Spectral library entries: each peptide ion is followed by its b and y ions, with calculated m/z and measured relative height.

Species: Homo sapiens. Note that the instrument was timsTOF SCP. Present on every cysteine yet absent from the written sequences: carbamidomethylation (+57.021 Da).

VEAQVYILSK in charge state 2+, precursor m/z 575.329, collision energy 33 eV
460.313|100 y4
623.376|90 y5
722.445|88 y6
850.503|65 y7
921.540|36 y8
1050.583|70 y9

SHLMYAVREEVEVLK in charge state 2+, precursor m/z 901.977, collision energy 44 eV
338.182|88 b3
488.308|96 y4
587.376|76 y5
632.286|100 b5
703.323|34 b6
845.461|55 y7

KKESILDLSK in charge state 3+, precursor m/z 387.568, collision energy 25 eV
234.145|28 y2
257.197|47 b2
347.229|44 y3
388.232|100 y7^2+
407.737|62 b7^2+
462.256|65 y4
473.272|31 b4
575.340|51 y5
586.356|54 b5